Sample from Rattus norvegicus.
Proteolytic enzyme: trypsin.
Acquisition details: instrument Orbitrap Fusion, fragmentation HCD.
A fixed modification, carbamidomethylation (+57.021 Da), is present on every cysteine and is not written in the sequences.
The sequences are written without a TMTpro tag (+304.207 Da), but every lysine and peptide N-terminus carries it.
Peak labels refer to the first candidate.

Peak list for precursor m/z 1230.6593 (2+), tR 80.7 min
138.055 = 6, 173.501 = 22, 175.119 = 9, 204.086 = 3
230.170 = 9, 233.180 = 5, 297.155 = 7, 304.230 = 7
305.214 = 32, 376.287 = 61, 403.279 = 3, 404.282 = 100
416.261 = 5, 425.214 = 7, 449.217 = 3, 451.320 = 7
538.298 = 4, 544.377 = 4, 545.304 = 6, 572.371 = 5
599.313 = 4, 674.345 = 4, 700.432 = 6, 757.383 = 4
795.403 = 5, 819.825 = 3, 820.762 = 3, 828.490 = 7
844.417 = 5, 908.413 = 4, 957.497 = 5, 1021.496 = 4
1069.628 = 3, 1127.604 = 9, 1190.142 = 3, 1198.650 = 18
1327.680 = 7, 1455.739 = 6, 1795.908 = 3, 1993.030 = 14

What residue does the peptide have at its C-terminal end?
Arginine, written R.

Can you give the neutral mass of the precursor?
M = (m/z − 1.00728) × 2 = 2459.304 Da.

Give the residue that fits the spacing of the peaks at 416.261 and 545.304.
The gap amounts to 129.043; the matching residue is glutamate (E) at residue mass 129.043.

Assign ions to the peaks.
- y1+, 175.12
- y3+, 416.26
- y4+, 545.30
- y5+, 674.35
- y7+, 908.41
- y8+, 1021.50
- b1+, 404.28
- b3+, 572.37
- b4+, 700.43
- b5+, 828.49
- b7+, 1069.63
- y6-CH4SO+, 757.38
- y7-CH4SO+, 844.42
- y8-CH4SO+, 957.50
- y10-CH4SO+, 1127.60
- y12-CH4SO+, 1327.68
- y13-CH4SO+, 1455.74
- y18-CH4SO+, 1993.03
- a1+, 376.29
- a3+, 544.38
- precursor-CH4SO++, 1198.65
- int(PAQ), 297.16
- int(PAQQ), 425.21
- int(PAQQL), 538.30
- whole tag, 305.21

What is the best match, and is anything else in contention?
  VPAQQLQEAGILSM[Oxidation]EELQR - near certain

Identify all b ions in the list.
b1, b3, b4, b5 and b7.